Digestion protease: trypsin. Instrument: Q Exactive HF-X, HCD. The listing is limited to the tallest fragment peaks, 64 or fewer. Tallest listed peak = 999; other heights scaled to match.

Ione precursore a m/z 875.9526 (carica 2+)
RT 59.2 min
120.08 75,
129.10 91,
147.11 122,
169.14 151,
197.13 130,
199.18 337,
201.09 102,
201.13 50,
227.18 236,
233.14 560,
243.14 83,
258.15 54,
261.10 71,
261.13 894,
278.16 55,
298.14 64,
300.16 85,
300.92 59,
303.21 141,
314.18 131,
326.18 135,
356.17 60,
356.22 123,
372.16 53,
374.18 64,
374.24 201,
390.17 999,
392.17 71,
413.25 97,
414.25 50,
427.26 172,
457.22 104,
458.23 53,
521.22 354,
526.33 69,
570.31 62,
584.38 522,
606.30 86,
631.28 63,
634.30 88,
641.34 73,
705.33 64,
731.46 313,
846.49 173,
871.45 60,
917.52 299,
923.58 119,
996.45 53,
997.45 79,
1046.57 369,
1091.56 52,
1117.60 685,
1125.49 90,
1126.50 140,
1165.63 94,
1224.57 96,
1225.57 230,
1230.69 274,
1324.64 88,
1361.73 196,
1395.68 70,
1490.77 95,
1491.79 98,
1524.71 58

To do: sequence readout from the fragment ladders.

For the precursor at m/z 875.9526 in charge state 2+, the neutral mass is 1749.891 Da.

Series: y; read from: C-terminus; start: water plus a proton (19.018):
y1 147.11: +128.09 = K
y? 303.21: +156.10 = a gap (could be R, or G + V, in either order)
y? 374.24: +71.03 = A
y? 584.38: +210.14 = a gap (could be L/I + P, in either order)
y? 731.46: +147.08 = F
y? 846.49: +115.03 = D
y? 917.52: +71.03 = A
y? 1046.57: +129.05 = E
y? 1117.60: +71.03 = A
y? 1230.69: +113.09 = L/I
y? 1361.73: +131.04 = M
y? 1490.77: +129.04 = E
The whole peptide (MH+) lies 260.13 above the last y ion, matching a gap (could be L/I + M(+15.99), or P + Y, in either order)

Reading the b ions from the N-terminus, with a proton (1.007) as the start:
b2 261.13: +260.12 = a gap (could be L/I + M(+15.99), or P + Y, in either order)
b3 390.17: +129.04 = E
b4 521.22: +131.05 = M
b5 634.30: +113.08 = L/I
b6 705.33: +71.03 = A

That gives (260.12 Da)EMLAEADF(210.14 Da)A(156.10 Da)K; these steps do not settle the rest. Each L may be isoleucine.

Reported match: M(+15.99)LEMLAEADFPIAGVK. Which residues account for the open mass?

M(+15.99)L accounts for the 260.12 gap (calc. 260.119).
PI accounts for the 210.14 gap (calc. 210.137).
GV accounts for the 156.10 gap (calc. 156.090).
The whole peptide comes to 1749.868 Da, against 1749.891 measured.

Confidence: secure
Fragment matches: 120.08 (Imm-F) | 129.10 (y(1)-H2O) | 147.11 (y(1)) | 197.13 (b(2)-CH4SO) | 201.09 (internal AE) | 233.14 (a(2)) | 243.14 (internal LE) | 261.10 (internal EM) | 261.13 (b(2)) | 303.21 (y(3)) | 314.18 (internal LAE) | 326.18 (b(3)-CH4SO) | 356.17 (internal LEM-H2O) | 372.16 (b(3)-H2O) | 374.18 (internal LEM) | 374.24 (y(4)) | 390.17 (b(3)) | 457.22 (b(4)-CH4SO) | 521.22 (b(4)) | 584.38 (y(6)) | 606.30 (a(5)) | 634.30 (b(5)) | 641.34 (b(6)-CH4SO) | 705.33 (b(6)) | 731.46 (y(7)) | 846.49 (y(8)) | 917.52 (y(9)) | 1046.57 (y(10)) | 1117.60 (y(11)) | 1230.69 (y(12)) | 1361.73 (y(13)) | 1490.77 (y(14))
Likely co-fragmented peptide: LIEAVVETDEELMMK [z=2] - 227.18 (b(2)) | 278.16 (y(2)) | 356.22 (b(3)) | 427.26 (b(4)) | 526.33 (b(5)) | 996.45 (y(8)) | 1125.49 (y(9))